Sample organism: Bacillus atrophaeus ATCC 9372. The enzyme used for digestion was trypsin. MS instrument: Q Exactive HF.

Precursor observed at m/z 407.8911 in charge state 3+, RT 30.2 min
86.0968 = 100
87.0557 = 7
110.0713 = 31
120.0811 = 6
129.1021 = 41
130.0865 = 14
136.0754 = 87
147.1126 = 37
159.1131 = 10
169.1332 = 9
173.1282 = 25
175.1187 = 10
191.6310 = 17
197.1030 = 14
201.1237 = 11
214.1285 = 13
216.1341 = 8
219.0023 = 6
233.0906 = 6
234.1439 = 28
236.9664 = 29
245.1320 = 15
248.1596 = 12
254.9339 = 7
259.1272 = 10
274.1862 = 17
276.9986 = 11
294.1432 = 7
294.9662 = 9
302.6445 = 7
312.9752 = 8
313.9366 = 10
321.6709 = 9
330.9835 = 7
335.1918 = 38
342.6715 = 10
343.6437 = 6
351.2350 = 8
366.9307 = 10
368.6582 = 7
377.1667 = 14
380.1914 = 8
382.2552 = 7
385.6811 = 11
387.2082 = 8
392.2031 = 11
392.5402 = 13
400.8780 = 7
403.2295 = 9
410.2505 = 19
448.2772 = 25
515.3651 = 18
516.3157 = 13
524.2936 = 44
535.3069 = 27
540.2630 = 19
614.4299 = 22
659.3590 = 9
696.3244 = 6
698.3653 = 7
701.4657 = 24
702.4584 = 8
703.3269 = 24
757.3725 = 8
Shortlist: {"GRPVNYSITSK": "99%"}
PTMs: none | Theoretical neutral mass: 1220.6513 Da | Error: +0.1 ppm | Share of listed intensity explained: 51% | Protein: Na+-efflux ABC transporter (ATP-binding protein) (BATR1942_02570, A0ABM5LU78) | Order taken from the database: G1-R2, P3-V4
Peaks accounted for:
m/z 86.0968: Imm-L/I
m/z 136.0754: Imm-Y
m/z 524.2936: b5
m/z 129.1021: y1-H2O
m/z 335.1918: y3
m/z 147.1126: y1
m/z 234.1439: y2
m/z 535.3069: y5
m/z 173.1282: int(SI-CO)
m/z 448.2772: y4
m/z 410.2505: b4
m/z 130.0865: y1-NH3
m/z 197.1030: b2-NH3
m/z 214.1285: b2
m/z 201.1237: int(SI)
m/z 216.1341: y2-H2O
m/z 87.0557: Imm-N
m/z 382.2552: a4
m/z 698.3653: y6